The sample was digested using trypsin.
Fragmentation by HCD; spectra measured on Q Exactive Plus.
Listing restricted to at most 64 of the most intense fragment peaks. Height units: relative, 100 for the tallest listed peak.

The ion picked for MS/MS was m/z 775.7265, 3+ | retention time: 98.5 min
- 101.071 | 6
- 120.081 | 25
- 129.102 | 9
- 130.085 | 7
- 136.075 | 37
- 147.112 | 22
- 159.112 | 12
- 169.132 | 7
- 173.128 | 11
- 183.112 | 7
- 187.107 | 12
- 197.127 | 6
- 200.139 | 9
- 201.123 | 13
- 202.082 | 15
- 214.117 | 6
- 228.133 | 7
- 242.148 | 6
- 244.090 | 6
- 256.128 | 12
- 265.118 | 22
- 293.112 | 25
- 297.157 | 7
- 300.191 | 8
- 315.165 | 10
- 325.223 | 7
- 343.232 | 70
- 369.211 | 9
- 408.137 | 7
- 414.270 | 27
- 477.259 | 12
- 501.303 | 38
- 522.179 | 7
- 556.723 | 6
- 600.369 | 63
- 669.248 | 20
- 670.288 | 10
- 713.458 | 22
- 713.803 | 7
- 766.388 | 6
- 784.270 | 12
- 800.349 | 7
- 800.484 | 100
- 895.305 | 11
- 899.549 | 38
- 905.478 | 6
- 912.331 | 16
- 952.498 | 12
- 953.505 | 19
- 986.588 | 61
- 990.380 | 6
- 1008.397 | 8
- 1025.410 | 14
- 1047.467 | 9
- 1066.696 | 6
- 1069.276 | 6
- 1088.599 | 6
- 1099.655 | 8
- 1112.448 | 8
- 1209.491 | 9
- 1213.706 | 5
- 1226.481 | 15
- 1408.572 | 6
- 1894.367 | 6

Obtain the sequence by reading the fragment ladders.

The 3+ precursor at m/z 775.7265 corresponds to a neutral mass of 2324.158 Da.

Series: y; read from: C-terminus; start: water plus a proton (19.018):
y1 147.112: +128.094 = K
y3 343.232: +196.120 = a gap (could be P + V, in either order)
y4 414.270: +71.038 = A
y5 501.303: +87.033 = S
y6 600.369: +99.066 = V
y7 713.458: +113.089 = L/I
y8 800.484: +87.026 = S
y9 899.549: +99.065 = V
y10 986.588: +87.039 = S
y11 1099.655: +113.067 = L/I
y12 1213.706: +114.051 = N
From: last y ion; to: whole peptide (MH+); difference: 1111.46 = unidentified residues

b fragments, read from the N-terminus, starting with one proton (1.007):
b2 293.112: +292.105 = a gap (could be E + Y, in either order)
b3 408.137: +115.025 = D
b4 522.179: +114.042 = N
b5 669.248: +147.069 = F
b6 784.270: +115.022 = D
b7 912.331: +128.061 = Q
b8 1025.410: +113.079 = L/I
b9 1112.448: +87.038 = S
b10 1226.481: +114.033 = N

These steps get as far as {292.105}DNFDQLSNLSVSLVSA{196.120}K, leaving the gaps open. Each L may be isoleucine.

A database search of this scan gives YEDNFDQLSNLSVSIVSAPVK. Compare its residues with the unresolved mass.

The gap of 292.105 is YE, calculated 292.106.
The gap of 196.120 is PV, calculated 196.121.
Peptide mass: 2324.154 Da (calculated).

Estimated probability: 0.99
Assignments: 147.112 = y1; 343.232 = y3; 414.270 = y4; 501.303 = y5; 600.369 = y6; 713.458 = y7; 800.484 = y8; 899.549 = y9; 986.588 = y10; 1099.655 = y11; 1213.706 = y12; 293.112 = b2; 408.137 = b3; 522.179 = b4; 669.248 = b5; 784.270 = b6; 912.331 = b7; 1025.410 = b8; 1112.448 = b9; 1226.481 = b10; 129.102 = y1-H2O; 130.085 = y1-NH3; 325.223 = y3-H2O; 242.148 = y5-H2O++; 895.305 = b7-NH3; 1008.397 = b8-NH3; 265.118 = a2; 159.112 = internal-SV-CO; 169.132 = internal-PV-CO; 173.128 = internal-LS-CO; 183.112 = internal-LS-H2O; 187.107 = internal-SV; 197.127 = internal-PV; 200.139 = internal-NL-CO; 201.123 = internal-LS; 202.082 = internal-SN; 228.133 = internal-NL; 244.090 = internal-DQ; 256.128 = internal-SAP; 297.157 = internal-LSN-H2O; 300.191 = internal-LSV; 315.165 = internal-LSN; 101.071 = Q immonium; 120.081 = F immonium; 136.075 = Y immonium